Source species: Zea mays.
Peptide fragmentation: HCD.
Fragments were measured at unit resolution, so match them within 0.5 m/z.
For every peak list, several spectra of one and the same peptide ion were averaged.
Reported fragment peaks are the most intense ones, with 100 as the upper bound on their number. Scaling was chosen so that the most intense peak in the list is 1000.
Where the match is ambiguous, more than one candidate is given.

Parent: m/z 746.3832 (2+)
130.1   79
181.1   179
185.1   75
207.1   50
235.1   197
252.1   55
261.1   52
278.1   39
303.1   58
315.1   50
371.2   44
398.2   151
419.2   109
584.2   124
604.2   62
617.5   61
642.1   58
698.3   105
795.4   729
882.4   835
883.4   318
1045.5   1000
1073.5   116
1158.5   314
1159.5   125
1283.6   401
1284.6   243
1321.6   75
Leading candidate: VAYLYSPDGTLHR, probability 99%
PTMs: none
Calculated monoisotopic mass: 1490.7518 Da
Matched intensity: 66%
Backbone bonds with an ion: 6 of 12
Order not fixed by the main ion series: V1-A2, D8-R13
Interpreted peaks: y6 at 698.3 | y7 at 795.4 | y7 2+ at 398.2 | y8 at 882.4 | y9 at 1045.5 | y10 at 1158.5 | y11 at 1321.6 | a4 at 419.2 | y8 isotope at 883.4 | y10 isotope at 1159.5